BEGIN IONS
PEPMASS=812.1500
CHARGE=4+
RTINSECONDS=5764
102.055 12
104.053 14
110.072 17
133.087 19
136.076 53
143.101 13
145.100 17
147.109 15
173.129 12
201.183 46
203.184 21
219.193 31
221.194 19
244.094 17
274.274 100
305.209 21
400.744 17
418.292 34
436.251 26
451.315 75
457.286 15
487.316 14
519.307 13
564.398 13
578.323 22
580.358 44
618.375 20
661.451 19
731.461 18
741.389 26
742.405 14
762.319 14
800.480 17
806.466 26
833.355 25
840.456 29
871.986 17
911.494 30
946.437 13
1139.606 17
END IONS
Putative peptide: (+304.21)-LC(+57.02)YVALDFEQEMATAASSSSLEK(+304.21)S (likely)
Precursor neutral mass: 3244.571 Da
Labelled peaks: imm E at 102.055, imm M at 104.053, imm Y at 136.076, cleaved tag at 305.209, b1 at 418.292, b2 at 578.323, b3 at 741.389, b4 at 840.456, b5 at 911.494, b7 at 1139.606

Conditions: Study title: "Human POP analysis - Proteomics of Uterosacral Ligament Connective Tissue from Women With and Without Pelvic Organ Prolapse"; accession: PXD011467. organism=Homo sapiens. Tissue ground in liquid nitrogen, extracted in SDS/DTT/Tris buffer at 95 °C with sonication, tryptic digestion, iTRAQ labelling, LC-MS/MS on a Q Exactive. Sample conditions: material: uterosacral ligament connective tissue. The digestion used trypsin. Instrument for these spectra: Q Exactive.